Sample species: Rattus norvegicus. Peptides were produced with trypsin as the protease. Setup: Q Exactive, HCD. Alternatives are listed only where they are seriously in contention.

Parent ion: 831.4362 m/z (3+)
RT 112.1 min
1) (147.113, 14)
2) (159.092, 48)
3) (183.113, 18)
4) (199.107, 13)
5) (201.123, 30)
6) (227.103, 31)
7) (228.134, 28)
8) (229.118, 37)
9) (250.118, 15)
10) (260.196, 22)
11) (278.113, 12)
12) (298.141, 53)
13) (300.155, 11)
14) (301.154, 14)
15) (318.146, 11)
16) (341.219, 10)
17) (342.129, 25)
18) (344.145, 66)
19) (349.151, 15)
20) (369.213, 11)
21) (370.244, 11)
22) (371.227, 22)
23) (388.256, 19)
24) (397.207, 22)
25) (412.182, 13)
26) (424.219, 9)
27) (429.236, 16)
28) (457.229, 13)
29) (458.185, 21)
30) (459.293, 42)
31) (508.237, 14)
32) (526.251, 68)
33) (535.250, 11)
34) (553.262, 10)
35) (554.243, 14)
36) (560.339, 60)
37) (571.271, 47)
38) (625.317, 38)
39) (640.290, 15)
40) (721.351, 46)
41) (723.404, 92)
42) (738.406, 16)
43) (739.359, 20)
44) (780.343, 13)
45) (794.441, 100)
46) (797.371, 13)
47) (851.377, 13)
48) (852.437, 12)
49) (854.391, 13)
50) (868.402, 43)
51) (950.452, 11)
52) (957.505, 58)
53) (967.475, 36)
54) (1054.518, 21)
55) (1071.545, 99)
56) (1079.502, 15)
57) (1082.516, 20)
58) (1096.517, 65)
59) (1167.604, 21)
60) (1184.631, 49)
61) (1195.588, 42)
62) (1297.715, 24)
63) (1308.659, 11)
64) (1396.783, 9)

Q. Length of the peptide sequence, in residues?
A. 22 residues in total.

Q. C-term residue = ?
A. Lysine, symbol K.

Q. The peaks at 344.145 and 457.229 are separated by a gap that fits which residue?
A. Taking the difference yields 113.084, in agreement with leucine or isoleucine (L/I), residue mass 113.084.

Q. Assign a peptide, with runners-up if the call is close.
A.
* LDDLNPEAVEVLLNYAYTAQLK [confident, 99%]

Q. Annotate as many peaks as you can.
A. 147.11 = y1, 199.11 = int PE-CO, 201.12 = a2, 227.10 = int PE, 228.13 = int LN, 229.12 = b2, 250.12 = int NY-CO, 260.20 = y2, 278.11 = int NY, 298.14 = int PEA, 300.16 = int EAV, 341.22 = int LLN, 344.15 = b3, 349.15 = int NYA, 370.24 = y3-H2O, 371.23 = y3-NH3, 388.26 = y3, 397.21 = int PEAV, 412.18 = int NPEA, 429.24 = a4, 457.23 = b4, 458.19 = int DDLN, 459.29 = y4, 526.25 = int PEAVE, 553.26 = b5-H2O, 554.24 = b5-NH3, 560.34 = y5, 571.27 = b5, 625.32 = int PEAVEV, 723.40 = y6, 780.34 = b7-NH3, 794.44 = y7, 797.37 = b7, 851.38 = b8-NH3, 868.40 = b8, 950.45 = b9-NH3, 957.51 = y8, 967.48 = b9, 1054.52 = y9-NH3, 1071.55 = y9, 1096.52 = b10, 1167.60 = y10-NH3, 1184.63 = y10, 1195.59 = b11, 1297.72 = y11, 1308.66 = b12, 1396.78 = y12

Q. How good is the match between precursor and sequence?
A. That is an error of +0.9 ppm, since the calculated m/z is 831.4355.